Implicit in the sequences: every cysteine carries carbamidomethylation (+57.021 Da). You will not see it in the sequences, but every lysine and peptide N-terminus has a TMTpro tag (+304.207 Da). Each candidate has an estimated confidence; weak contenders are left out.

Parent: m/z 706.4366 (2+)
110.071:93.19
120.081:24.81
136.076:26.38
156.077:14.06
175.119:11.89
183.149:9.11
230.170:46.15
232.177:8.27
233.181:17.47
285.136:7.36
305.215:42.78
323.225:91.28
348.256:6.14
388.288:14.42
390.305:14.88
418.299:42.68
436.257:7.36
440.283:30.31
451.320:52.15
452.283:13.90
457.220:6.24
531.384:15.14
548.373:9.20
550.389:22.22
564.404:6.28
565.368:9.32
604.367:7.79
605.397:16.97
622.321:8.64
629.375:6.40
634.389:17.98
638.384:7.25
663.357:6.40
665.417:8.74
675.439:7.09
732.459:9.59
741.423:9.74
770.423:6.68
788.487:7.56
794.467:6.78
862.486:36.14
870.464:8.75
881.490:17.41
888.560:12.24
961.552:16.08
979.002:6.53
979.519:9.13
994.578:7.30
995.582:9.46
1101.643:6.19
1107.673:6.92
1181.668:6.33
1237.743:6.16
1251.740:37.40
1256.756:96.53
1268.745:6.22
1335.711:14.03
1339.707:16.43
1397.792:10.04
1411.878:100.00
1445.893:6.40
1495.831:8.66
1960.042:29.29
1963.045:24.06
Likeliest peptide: LLSEDVK (50%); else LISEDVK (50%)
Mass alone cannot separate the I and L versions.
Observed mass: 1410.859 Da
What each peak is for the leading candidate:
* 305.215 = cleaved tag
* 390.305 = a1
* 418.299 = b1
* 451.320 = y1
* 531.384 = b2
* 550.389 = y2
* 665.417 = y3
* 862.486 = b5
* 881.490 = y5
* 961.552 = b6
* 994.578 = y6

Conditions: The sample analysed here came from Rattus norvegicus. Recorded for this sample: material: hippocampus; time: young adult (8 weeks old at start); tmt mix: ethanol gavage and water gavage rats; fraction: 4. Protein cleavage by trypsin. The instrument in this experiment was Q Exactive HF.